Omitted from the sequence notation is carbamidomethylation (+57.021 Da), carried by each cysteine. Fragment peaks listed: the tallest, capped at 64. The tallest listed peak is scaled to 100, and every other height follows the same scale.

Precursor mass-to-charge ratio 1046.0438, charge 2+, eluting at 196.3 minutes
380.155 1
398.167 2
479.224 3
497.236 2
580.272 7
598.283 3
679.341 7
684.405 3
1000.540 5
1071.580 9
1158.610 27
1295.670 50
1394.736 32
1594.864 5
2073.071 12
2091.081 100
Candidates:
1. [Gln->pyro-Glu]-QNATVTVVHSATTNPAEIVR (90%)
Mods: cyclisation to pyroglutamate on the N-terminus | Molecular formula: C89H147N27O31 | Precursor error: -1.2 ppm | Share of listed intensity explained: 95% | Cleavages seen: 9 of 19 | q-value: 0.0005 | Measured neutral mass: 2090.073 Da | Residues the ladder does not order: Q1-T4, T12-N14, P15-R20
Explained peaks: 380.155 is b4-H2O, 398.167 is b4, 479.224 is b5-H2O, 497.236 is b5, 580.272 is b6-H2O, 598.283 is b6, 679.341 is b7-H2O, 684.405 is y6, 1000.540 is y9, 1071.580 is y10, 1158.610 is y11, 1295.670 is y12, 1394.736 is y13, 1594.864 is y15, 2091.081 is precursor

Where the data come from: In terms of species, the sample is from Physcomitrium patens. The enzyme used for digestion was trypsin. The mass spectrometer was LTQ Orbitrap Velos.